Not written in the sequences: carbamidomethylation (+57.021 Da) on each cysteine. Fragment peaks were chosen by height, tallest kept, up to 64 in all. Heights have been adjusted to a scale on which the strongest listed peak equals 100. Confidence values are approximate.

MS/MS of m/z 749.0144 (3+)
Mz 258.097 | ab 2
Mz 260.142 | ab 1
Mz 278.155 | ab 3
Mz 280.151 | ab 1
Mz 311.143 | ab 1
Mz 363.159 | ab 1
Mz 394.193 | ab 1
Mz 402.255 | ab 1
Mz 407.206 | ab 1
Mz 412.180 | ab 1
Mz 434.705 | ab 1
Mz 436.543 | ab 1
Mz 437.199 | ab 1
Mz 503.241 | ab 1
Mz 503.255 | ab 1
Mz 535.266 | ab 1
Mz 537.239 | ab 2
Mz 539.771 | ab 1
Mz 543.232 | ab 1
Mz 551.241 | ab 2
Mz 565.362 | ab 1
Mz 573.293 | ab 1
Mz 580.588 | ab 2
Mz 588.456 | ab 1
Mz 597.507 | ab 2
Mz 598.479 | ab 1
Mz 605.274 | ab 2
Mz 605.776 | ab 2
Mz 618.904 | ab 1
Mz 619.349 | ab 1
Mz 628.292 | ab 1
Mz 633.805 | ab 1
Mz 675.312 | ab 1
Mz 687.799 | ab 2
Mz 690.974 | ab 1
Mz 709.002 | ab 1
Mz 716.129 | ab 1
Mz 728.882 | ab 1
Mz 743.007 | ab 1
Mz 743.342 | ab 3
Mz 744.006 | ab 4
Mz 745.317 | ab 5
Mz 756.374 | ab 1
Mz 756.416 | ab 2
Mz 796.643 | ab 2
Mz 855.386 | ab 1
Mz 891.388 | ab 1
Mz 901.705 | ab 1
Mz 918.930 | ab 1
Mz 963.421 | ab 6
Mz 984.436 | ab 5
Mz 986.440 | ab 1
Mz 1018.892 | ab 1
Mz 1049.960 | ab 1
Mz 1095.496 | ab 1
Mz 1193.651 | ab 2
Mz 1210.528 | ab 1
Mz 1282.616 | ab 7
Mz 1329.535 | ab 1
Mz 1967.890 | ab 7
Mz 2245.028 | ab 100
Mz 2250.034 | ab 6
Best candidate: SRYEQSPDHHHDHLIDMK
Certainty: 90%
Precursor error: +3.7 ppm
Backbone bonds with an ion: 8 of 17
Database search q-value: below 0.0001
Protein match: Ferric uptake regulation protein (fur, A0A0H3C2M1)
Taxon: Caulobacter vibrioides
Order not fixed by the main ion series: S1-Y3, Q5-D8, L14-D16
Peak identities: 260.14 [y2-H2O], 278.16 [y2], 407.21 [b3], 503.24 [int(HDHL)], 619.35 [y5], 687.80 [b11²⁺], 743.01 [precursor-H2O³⁺], 743.34 [precursor-NH3³⁺], 745.32 [b12²⁺], 756.42 [y6], 855.39 [y14²⁺], 963.42 [b8], 984.44 [b16²⁺], 1049.96 [b17²⁺], 1282.62 [y10], 1967.89 [b16], 2245.03 [precursor]

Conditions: The sample derives from Caulobacter vibrioides NA1000. Recorded for this sample: strain: NA1000; material: whole cells. The peptides result from digestion with trypsin. Run on timsTOF Pro.